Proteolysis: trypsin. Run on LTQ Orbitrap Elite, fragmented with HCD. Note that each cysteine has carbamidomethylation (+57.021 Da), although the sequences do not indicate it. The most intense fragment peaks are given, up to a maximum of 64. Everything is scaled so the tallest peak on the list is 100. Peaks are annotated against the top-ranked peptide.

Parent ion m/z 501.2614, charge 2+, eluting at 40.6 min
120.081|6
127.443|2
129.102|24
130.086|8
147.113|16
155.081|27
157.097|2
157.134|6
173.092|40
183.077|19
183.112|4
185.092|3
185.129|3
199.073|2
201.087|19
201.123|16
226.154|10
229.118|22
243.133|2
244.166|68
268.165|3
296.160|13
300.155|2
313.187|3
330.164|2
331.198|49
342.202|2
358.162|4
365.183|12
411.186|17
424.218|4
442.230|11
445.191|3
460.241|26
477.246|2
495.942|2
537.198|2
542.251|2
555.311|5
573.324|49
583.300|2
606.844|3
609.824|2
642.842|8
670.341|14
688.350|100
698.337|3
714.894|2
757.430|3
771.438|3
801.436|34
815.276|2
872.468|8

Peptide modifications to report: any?
No reportable modification.

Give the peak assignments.
129.102  y1-H2O
130.086  y1-NH3
147.113  y1
157.097  SP-CO internal
157.134  AL-CO internal
173.092  a2
183.077  b2-H2O
185.092  SP internal
185.129  AL internal
201.087  b2
201.123  LD-CO internal
226.154  y2-H2O
229.118  LD internal
243.133  LE internal
244.166  y2
296.160  b3-H2O
300.155  ALD internal
313.187  y3-H2O
330.164  LES internal
331.198  y3
342.202  LDL internal
358.162  DLE internal
411.186  b4-H2O
442.230  y4-H2O
445.191  DLES internal
460.241  y4
555.311  y5-H2O
573.324  y5
670.341  y6-H2O
688.350  y6
801.436  y7
872.468  y8

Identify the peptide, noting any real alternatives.
EALDLESPK (prob. 0.99)